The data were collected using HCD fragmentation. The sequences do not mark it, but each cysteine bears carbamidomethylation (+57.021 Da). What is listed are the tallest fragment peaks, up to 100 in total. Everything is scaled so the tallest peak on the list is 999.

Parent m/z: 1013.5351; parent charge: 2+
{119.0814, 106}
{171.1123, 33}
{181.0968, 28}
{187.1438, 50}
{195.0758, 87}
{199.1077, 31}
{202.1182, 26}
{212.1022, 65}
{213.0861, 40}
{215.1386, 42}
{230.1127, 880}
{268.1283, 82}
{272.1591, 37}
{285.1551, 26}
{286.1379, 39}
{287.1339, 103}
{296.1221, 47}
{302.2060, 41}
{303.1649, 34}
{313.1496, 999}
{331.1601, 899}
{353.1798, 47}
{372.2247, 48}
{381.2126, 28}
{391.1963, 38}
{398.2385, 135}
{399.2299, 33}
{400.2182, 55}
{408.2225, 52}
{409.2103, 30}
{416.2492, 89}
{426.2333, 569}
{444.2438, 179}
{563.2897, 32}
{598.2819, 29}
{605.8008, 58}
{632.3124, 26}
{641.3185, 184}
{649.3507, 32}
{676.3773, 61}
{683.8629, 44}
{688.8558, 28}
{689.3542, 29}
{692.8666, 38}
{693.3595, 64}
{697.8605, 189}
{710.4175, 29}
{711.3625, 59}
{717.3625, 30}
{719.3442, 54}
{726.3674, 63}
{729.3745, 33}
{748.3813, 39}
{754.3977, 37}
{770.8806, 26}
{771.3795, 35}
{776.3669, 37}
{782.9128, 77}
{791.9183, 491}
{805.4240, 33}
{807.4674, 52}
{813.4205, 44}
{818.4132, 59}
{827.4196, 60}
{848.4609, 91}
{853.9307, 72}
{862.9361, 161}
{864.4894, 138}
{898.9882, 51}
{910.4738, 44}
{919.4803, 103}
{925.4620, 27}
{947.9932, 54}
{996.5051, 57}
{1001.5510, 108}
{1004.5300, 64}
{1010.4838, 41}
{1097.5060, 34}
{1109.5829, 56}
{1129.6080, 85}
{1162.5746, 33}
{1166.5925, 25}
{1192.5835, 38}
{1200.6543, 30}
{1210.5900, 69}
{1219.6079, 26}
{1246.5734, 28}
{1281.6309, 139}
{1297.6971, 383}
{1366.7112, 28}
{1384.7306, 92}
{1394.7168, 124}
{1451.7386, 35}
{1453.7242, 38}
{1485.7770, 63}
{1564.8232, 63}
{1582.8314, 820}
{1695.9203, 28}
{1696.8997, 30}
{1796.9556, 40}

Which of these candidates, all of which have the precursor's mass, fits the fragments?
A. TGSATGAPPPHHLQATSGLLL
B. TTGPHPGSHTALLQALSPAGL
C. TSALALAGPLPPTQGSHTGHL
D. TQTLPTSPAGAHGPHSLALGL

D = TQTLPTSPAGAHGPHSLALGL.

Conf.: near certain
Fragment annotation: {"302.2060": "y3", "710.4175": "y7", "807.4674": "y8", "864.4894": "y9", "1001.5510": "y10", "1129.6080": "y12", "1200.6543": "y13", "1297.6971": "y14", "649.3507": "y14++", "1384.7306": "y15", "692.8666": "y15++", "1485.7770": "y16", "1582.8314": "y17", "791.9183": "y17++", "1695.9203": "y18", "848.4609": "y18++", "1796.9556": "y19", "898.9882": "y19++", "230.1127": "b2", "331.1601": "b3", "444.2438": "b4", "729.3745": "b7", "1162.5746": "b12", "1219.6079": "b13", "1453.7242": "b15", "770.8806": "b16++", "827.4196": "b17++", "862.9361": "b18++", "919.4803": "b19++", "947.9932": "b20++", "171.1123": "y2-H2O", "1366.7112": "y15-H2O", "683.8629": "y15-H2O++", "1564.8232": "y17-H2O", "782.9128": "y17-H2O++", "212.1022": "b2-H2O", "213.0861": "b2-NH3", "313.1496": "b3-H2O", "426.2333": "b4-H2O", "711.3625": "b7-H2O", "818.4132": "b17-H2O++", "853.9307": "b18-H2O++", "910.4738": "b19-H2O++", "202.1182": "a2", "303.1649": "a3", "416.2492": "a4", "1004.5300": "precursor-H2O++", "181.0968": "int PT-H2O", "187.1438": "int TL-CO", "199.1077": "int PT", "215.1386": "int TL", "268.1283": "int PTS-H2O", "272.1591": "int SLA", "286.1379": "int PTS", "771.3795": "b16++ isotope"}